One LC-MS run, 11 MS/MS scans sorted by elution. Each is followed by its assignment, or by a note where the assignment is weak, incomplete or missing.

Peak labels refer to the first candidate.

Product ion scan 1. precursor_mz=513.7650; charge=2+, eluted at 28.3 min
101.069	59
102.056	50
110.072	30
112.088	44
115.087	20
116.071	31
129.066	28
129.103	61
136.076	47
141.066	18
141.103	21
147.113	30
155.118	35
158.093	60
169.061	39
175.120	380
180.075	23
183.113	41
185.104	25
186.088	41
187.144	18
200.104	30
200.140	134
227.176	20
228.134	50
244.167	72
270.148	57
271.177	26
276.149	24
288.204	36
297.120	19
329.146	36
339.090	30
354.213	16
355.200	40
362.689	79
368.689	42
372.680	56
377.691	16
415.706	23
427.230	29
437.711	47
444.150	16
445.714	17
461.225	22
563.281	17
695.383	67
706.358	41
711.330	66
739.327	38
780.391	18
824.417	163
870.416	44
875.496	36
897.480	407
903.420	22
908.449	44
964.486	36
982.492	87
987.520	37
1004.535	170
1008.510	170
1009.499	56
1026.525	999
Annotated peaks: none made
Best match: no reliable match

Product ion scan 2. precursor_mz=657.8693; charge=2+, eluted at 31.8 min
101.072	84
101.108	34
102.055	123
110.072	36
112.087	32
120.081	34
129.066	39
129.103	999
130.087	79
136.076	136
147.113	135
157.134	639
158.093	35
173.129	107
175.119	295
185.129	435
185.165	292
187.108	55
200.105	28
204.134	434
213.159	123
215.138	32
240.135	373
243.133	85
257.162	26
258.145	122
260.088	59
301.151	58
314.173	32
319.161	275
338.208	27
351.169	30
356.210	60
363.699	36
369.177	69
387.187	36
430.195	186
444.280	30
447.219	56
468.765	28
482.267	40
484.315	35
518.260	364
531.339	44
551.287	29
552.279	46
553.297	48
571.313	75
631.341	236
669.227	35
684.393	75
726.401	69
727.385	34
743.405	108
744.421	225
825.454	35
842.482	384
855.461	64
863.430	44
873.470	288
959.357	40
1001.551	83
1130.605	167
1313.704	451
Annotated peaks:
147.113  y1+
204.134  y2+
319.161  y3+
447.219  y4+
518.260  y5+
631.341  y6+
744.421  y7+
873.470  y8+
1130.605  y10+
185.129  b2+
314.173  b3+
571.313  b5+
684.393  b6+
129.103  y1-H2O+
130.087  y1-NH3+
187.108  y2-NH3+
301.151  y3-H2O+
430.195  y4-NH3+
855.461  y8-H2O+
553.297  b5-H2O+
157.134  a2+
200.105  internal AQ
215.138  internal LE-CO
240.135  internal EK-H2O
243.133  internal LE
258.145  internal EK
369.177  internal EKE-H2O
387.187  internal EKE
484.315  internal KELL
101.072  Q immonium
101.108  K immonium
102.055  E immonium
Best match: ALEKELLAQN[+0.9840]GK (high)
Modifications: deamidation on N10; Bond coverage: 10 of 11; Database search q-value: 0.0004

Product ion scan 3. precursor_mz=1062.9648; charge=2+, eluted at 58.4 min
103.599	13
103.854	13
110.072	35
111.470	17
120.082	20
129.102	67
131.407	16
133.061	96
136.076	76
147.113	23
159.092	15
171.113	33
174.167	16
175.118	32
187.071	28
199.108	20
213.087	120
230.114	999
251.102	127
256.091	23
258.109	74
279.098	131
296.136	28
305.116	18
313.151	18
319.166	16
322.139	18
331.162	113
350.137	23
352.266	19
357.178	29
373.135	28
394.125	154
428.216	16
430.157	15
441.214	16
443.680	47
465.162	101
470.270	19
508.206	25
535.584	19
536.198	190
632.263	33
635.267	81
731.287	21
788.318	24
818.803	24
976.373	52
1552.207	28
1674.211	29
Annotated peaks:
133.061  y1+
230.114  y2+
331.162  y3+
279.098  b2+
394.125  b3+
465.162  b4+
536.198  b5+
635.267  b6+
213.087  y2-NH3+
313.151  y3-H2O+
441.214  y5-H2O+
251.102  a2+
508.206  a5+
171.113  internal AV
187.071  internal DA
199.108  internal TP
258.109  internal DAA
296.136  internal TGH
350.137  internal YDA
357.178  internal DAAV
110.072  H immonium
120.082  F immonium
136.076  Y immonium
Best match: DYDAAVIATGHC[+57.0215]GFGMGATPN (fairly high)
Modifications: carbamidomethylation on C12; Bond coverage: 8 of 20; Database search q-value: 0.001

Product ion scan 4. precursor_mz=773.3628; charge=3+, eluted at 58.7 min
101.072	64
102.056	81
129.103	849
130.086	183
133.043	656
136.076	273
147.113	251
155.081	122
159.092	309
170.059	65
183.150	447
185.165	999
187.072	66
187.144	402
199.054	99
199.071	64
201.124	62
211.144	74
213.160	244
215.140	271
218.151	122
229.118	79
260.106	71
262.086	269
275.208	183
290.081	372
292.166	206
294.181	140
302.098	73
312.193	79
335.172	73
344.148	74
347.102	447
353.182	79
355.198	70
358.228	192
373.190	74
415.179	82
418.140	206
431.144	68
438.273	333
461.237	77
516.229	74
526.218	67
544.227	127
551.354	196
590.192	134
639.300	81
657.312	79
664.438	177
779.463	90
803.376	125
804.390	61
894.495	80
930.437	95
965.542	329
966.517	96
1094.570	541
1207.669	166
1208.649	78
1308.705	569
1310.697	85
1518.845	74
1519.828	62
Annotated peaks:
147.113  y1+
218.151  y2+
461.237  y5+
215.140  b2+
129.103  y1-H2O+
130.086  y1-NH3+
201.124  y2-NH3+
187.144  a2+
159.092  W immonium
Best match: TLSGN[+0.9840]GMPPASISWDGVADAGDAK (low)

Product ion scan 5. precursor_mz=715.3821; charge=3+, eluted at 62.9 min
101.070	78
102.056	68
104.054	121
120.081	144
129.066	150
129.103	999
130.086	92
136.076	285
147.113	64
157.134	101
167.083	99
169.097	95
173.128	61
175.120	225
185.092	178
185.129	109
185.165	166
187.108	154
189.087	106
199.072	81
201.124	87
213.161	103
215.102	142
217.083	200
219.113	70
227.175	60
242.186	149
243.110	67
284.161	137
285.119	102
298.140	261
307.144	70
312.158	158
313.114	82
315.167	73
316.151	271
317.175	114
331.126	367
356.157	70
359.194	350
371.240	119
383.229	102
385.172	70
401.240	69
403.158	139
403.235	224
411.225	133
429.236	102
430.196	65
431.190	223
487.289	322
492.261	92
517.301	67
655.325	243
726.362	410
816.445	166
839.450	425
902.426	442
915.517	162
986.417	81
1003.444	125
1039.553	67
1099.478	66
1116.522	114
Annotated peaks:
359.194  y4+
487.289  y5+
816.445  y8+
915.517  y9+
129.066  b2+
243.110  b3+
1003.444  b11+
1116.522  b12+
313.114  b4-NH3+
986.417  b11-NH3+
101.070  a2+
Best match: AGNSASQSVSNIIVDTIKPSVG (fairly high)
Modifications: none; Bond coverage: 8 of 21; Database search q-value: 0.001

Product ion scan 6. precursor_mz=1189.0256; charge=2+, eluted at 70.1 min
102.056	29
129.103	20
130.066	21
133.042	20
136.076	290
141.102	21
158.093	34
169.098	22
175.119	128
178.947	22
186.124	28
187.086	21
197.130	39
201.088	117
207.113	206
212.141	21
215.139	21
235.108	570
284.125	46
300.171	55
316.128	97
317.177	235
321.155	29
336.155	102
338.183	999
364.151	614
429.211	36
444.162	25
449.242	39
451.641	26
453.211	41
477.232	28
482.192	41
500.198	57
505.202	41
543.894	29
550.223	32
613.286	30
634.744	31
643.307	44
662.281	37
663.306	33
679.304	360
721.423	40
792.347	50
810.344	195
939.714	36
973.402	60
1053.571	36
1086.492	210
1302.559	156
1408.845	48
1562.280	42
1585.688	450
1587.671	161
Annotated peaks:
175.119  y1+
338.183  y2+
453.211  y3+
679.304  y5+
810.344  y6+
973.402  y7+
1086.492  y8+
1302.559  y10+
1585.688  y13+
235.108  b2+
364.151  b3+
477.232  b4+
663.306  b5+
792.347  b6+
158.093  y1-NH3+
321.155  y2-NH3+
662.281  y5-NH3+
207.113  a2+
336.155  a3+
449.242  a4+
141.102  internal PA-CO
169.098  internal PA
201.088  internal AE
284.125  internal PAD
300.171  internal IW
316.128  internal WE
429.211  internal EIW
500.198  internal PADTD
613.286  internal PADTDL
102.056  E immonium
136.076  Y immonium
Best match: YAEIWEPADTDLYMPEDYR (high)
Modifications: none; Bond coverage: 13 of 18; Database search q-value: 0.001

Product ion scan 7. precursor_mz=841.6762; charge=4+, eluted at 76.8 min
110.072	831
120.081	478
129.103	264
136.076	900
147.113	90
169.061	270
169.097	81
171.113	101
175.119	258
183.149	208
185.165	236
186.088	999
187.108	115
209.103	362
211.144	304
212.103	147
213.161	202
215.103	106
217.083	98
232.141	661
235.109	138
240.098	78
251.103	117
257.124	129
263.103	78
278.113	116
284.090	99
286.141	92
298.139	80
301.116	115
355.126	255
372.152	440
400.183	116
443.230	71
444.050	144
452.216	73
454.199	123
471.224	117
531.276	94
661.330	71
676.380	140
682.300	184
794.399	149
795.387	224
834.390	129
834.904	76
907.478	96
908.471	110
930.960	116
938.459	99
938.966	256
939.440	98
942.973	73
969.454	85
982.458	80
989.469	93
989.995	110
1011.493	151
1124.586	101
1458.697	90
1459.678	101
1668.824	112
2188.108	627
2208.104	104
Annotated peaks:
175.119  y1+
232.141  y2+
682.300  y6+
795.387  y7+
908.471  y8+
1458.697  y14+
938.966  y18++
2188.108  y21+
186.088  b2+
257.124  b3+
372.152  b4+
471.224  b5+
169.061  b2-NH3+
240.098  b3-NH3+
355.126  b4-NH3+
454.199  b5-NH3+
183.149  internal PL-CO
185.165  internal VI-CO
187.108  internal DV-CO
209.103  internal HA
211.144  internal PL
212.103  internal NP
213.161  internal VI
215.103  internal DV
217.083  internal TD
278.113  internal YN
286.141  internal ADV
301.116  internal NAD
400.183  internal NADV
110.072  H immonium
120.081  F immonium
136.076  Y immonium
Best match: ANADVIVTDYNPLTPLHAGNANGHILFGMN[+0.9840]GR (fairly high)
Modifications: deamidation on N30; Bond coverage: 12 of 31

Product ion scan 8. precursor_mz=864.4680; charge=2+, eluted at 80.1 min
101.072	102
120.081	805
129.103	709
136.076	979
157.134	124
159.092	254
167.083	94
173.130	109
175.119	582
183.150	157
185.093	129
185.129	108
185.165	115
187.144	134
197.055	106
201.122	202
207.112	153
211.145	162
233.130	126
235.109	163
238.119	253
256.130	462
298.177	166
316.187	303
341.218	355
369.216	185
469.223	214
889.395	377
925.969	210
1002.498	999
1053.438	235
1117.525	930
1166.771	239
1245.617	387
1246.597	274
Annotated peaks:
175.119  y1+
1002.498  y8+
1117.525  y9+
1245.617  y10+
211.145  b2+
298.177  b3+
369.216  b4+
183.150  a2+
341.218  a4+
157.134  internal AL-CO
167.083  internal PS-H2O
185.093  internal PS
185.129  internal AL
238.119  internal PSA-H2O
256.130  internal PSA
120.081  F immonium
136.076  Y immonium
Best match: LPSALKDIEGFAFYR picked at isotope +1 (high)
Modifications: none; Bond coverage: 7 of 14; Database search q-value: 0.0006

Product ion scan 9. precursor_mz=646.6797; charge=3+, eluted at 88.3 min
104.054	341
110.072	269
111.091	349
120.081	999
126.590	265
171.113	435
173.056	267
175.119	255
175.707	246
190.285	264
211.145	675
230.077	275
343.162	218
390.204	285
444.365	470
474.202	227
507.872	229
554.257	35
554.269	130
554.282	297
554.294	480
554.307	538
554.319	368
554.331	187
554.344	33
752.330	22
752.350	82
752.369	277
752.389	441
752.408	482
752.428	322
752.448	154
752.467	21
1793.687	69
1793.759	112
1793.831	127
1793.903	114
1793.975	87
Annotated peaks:
175.119  y1+
554.307  y5+
752.408  y7+
173.056  b2+
230.077  b3+
343.162  b4+
390.204  internal LFE
104.054  M immonium
120.081  F immonium
Best match: N[+0.9840]GGLFEIPLMLPTPAPNR (fairly high)
Modifications: deamidation on N1; Bond coverage: 6 of 17; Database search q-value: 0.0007

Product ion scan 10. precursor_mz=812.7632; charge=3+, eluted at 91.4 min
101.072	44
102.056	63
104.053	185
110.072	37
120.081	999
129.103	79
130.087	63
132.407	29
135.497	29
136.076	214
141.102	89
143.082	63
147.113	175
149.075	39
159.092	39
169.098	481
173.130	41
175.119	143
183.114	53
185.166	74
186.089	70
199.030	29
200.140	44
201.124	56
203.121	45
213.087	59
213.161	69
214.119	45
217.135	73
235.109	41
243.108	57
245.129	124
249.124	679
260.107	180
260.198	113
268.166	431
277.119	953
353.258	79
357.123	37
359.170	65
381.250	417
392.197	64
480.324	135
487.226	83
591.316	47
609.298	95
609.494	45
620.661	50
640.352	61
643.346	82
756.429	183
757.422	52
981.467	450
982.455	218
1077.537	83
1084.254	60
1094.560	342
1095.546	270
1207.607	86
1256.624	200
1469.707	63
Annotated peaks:
147.113  y1+
260.198  y2+
981.467  y9+
1094.560  y10+
277.119  b2+
643.346  b6+
756.429  b7+
129.103  y1-H2O+
130.087  y1-NH3+
591.316  y5-NH3+
249.124  a2+
141.102  internal PA-CO
169.098  internal PA
185.166  internal VL-CO
186.089  internal QG
213.161  internal VL
243.108  internal QN
260.107  internal MQ
268.166  internal VPA
381.250  internal PAVL
101.072  Q immonium
102.056  E immonium
104.053  M immonium
120.081  F immonium
136.076  Y immonium
Best match: FEVPAVLVMQNILGDNSQGYLK picked at isotope +1 (fairly high)
Modifications: none; Bond coverage: 7 of 21; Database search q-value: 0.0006

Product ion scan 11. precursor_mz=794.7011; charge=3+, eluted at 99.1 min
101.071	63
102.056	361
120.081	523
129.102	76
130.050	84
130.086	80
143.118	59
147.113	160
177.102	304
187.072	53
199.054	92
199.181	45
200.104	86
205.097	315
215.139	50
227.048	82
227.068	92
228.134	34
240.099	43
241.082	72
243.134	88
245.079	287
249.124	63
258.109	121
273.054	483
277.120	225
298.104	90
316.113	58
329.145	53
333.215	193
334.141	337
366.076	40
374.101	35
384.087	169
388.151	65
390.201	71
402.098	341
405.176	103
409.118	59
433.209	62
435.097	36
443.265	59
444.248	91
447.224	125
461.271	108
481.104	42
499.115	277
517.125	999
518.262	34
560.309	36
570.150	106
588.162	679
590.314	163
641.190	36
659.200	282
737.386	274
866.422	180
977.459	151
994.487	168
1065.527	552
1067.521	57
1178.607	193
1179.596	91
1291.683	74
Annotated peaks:
147.113  y1+
333.215  y3+
461.271  y4+
590.314  y5+
737.386  y6+
866.422  y7+
994.487  y8+
1065.527  y9+
1178.607  y10+
1291.683  y11+
273.054  b2+
402.098  b3+
517.125  b4+
588.162  b5+
659.200  b6+
129.102  y1-H2O+
130.086  y1-NH3+
443.265  y4-H2O+
444.248  y4-NH3+
977.459  y8-NH3+
384.087  b3-H2O+
499.115  b4-H2O+
570.150  b5-H2O+
641.190  b6-H2O+
374.101  a3+
177.102  internal GF-CO
187.072  internal DA
200.104  internal AQ
205.097  internal GF
215.139  internal EL-CO
227.068  internal ED-H2O
228.134  internal AVG
240.099  internal QE-H2O
243.134  internal EL
245.079  internal ED
249.124  internal FE-CO
258.109  internal QE
277.120  internal FE
298.104  internal EDA-H2O
316.113  internal EDA
329.145  internal AQE
334.141  internal GFE
390.201  internal FEL
405.176  internal QEF
433.209  internal VGFE
447.224  internal GFEL
101.071  Q immonium
102.056  E immonium
120.081  F immonium
Best match: C[+39.9949]EEDAAVGFELLAQEFEQSVK (medium)

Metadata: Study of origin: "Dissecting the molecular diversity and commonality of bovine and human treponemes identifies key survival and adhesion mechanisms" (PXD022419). Conditions of this sample: material: cell pellet. Proteolysis: trypsin. Instrument: Q Exactive.